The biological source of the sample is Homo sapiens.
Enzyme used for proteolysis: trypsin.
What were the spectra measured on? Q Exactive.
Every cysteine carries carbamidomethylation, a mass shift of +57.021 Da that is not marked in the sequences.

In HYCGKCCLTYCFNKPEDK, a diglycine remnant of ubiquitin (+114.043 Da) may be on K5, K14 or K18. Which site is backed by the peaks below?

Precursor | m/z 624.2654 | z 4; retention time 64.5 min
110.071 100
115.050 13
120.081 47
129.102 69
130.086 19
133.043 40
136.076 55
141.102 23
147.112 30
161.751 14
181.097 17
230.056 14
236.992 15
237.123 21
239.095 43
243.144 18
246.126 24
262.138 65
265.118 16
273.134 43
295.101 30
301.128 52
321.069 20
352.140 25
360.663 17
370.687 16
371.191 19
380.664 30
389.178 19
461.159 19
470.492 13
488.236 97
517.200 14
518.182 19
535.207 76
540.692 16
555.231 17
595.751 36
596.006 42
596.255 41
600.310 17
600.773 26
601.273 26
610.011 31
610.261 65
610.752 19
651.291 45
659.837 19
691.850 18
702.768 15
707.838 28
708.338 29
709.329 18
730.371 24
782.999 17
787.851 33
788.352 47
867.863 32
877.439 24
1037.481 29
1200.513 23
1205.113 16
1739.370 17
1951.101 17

The position is K5, as in HYCGK[GG]CCLTYCFNKPEDK. Localization to K5 is in line with y10++ at 651.291, y12++ at 787.851 and y13++ at 867.863; localization to K14 is not. It is K5, and not K18, that fits y2 at 262.138, y4 at 488.236 and y10++ at 651.291.

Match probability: 99%
Annotation:
y1: 147.11
y2: 262.14
y4: 488.24
y6: 730.37
y7: 877.44
y8: 1037.48
y9: 1200.51
y9++: 600.77
y10++: 651.29
y11++: 707.84
y12++: 787.85
y13++: 867.86
b2: 301.13
b3: 461.16
b4: 518.18
b5++: 380.66
b7++: 540.69
y1-H2O: 129.10
y1-NH3: 130.09
a2: 273.13
int(TY-CO): 237.12
int(NK): 243.14
int(TY): 265.12
int(CC): 321.07
imm H: 110.07
imm F: 120.08
imm C(cam): 133.04
imm Y: 136.08
y9++ 13C: 601.27
y11++ 13C: 708.34
y12++ 13C: 788.35